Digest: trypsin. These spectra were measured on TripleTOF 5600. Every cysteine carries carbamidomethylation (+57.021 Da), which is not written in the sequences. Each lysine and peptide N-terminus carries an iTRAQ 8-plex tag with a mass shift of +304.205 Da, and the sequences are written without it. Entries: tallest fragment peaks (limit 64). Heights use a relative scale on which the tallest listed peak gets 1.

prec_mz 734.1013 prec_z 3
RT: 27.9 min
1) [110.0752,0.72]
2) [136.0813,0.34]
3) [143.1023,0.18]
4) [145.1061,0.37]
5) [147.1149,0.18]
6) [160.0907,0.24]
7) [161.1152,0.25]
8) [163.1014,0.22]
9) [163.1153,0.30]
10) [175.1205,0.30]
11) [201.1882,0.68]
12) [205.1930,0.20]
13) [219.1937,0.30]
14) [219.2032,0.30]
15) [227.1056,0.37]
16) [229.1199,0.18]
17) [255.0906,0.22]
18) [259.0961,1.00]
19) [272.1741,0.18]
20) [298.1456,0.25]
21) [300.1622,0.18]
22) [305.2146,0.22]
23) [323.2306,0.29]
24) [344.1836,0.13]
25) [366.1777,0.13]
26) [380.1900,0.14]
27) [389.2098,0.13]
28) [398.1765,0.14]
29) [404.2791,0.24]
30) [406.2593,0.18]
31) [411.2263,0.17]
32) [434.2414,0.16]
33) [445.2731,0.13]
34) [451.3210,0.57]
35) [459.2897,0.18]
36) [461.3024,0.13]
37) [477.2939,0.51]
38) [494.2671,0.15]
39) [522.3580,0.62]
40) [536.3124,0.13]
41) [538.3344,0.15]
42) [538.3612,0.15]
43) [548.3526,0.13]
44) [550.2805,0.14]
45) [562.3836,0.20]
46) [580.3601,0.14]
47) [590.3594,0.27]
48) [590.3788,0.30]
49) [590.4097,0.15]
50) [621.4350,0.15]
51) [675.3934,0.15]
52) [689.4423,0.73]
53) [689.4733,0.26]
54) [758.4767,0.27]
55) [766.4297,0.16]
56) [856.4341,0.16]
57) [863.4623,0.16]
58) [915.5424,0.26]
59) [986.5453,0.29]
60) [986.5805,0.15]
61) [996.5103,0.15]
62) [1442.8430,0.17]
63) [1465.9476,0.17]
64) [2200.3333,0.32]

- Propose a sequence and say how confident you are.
  TAIVPEAITLEHVAK
Match confidence: near certain
Not ruled out: none close

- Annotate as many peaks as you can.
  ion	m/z
y1	451.3210
y2	522.3580
y3	621.4350
y4	758.4767
b1	406.2593
b2	477.2939
b3	590.3788
b4	689.4423
b6	915.5424
b7	986.5805
b11	1442.8430
b2-H2O	459.2897
a3	562.3836
int TLE	344.1836
int EHV	366.1777
int LEH	380.1900
tag ion	305.2146

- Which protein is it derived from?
  SUN domain-containing protein (Ahy_B01g056744, A0A445AZH4), residues 344 to 358; number of other genes with the same peptide: 1.

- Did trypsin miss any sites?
  None present.

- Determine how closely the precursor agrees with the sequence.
  Against the calculated m/z of 734.1102, the error is -12.1 ppm.

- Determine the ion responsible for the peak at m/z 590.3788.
  The peak at m/z 590.3788 is assigned to b3, which represents the first 3 residues (TAI), charge 1+.